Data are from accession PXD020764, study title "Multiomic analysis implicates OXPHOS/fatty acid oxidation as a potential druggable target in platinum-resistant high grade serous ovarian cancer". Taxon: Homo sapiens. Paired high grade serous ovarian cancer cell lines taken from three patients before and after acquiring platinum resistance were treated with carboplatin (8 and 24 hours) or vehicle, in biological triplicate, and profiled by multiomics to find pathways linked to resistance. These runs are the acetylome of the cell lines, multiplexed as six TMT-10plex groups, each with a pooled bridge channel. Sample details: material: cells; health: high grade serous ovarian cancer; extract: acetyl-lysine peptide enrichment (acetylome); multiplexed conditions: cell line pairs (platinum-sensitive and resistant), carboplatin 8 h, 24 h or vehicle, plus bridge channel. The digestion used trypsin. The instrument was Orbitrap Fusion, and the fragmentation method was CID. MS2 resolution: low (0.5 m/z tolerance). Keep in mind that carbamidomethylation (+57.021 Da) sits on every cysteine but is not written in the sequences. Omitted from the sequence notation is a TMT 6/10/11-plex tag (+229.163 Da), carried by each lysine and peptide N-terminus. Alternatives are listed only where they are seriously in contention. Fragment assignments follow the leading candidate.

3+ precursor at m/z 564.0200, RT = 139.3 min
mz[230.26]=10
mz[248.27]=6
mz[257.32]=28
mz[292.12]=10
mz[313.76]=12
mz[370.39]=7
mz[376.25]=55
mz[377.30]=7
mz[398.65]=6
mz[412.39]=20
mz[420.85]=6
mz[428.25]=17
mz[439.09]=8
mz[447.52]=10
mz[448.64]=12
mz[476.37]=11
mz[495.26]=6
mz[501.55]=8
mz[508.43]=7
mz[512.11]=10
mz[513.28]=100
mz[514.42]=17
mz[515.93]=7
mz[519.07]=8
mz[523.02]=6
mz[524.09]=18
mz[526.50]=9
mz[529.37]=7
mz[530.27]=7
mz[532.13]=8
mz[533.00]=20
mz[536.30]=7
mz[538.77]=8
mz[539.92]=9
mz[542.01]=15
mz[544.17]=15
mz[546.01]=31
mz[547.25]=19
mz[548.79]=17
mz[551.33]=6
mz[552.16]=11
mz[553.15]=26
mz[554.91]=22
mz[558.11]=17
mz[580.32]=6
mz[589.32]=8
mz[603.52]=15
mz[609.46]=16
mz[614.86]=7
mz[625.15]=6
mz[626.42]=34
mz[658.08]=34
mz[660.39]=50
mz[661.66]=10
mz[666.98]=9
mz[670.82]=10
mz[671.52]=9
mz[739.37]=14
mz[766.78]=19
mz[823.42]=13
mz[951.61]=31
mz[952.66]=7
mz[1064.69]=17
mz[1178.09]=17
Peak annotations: 376.25 y1+ | 626.42 y3+ | 313.76 y3++ | 739.37 y4+ | 370.39 y4++ | 515.93 y6++ | 660.39 b4+ | 823.42 b5+ | 412.39 b5++ | 951.61 b6+ | 476.37 b6++ | 1064.69 b7+ | 533.00 b7++ | 658.08 b9++ | 609.46 y3-NH3+ | 524.09 b7-H2O++ | 257.32 y2++ or b3++ | 513.28 y2+ or b3+ | 589.32 y7++ or b8++ | 558.11 prec-H2O+++ | 377.30 y1+ M+1 | 952.66 b6+ M+1
Candidate peptides: {"LGLFYQLLHK": "99%"}
Modifications: only the fixed ones
Formula: C77[13C]8H134N16[15N]2O17
Error: -0.1 ppm
Matched intensity: 53%
Backbone bonds with an ion: 5 of 9
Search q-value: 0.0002
Protein match: 2-hydroxyacyl-CoA lyase 2 (ILVBL, A1L0T0)
Organism: Homo sapiens
Precursor neutral mass: 1689.038 Da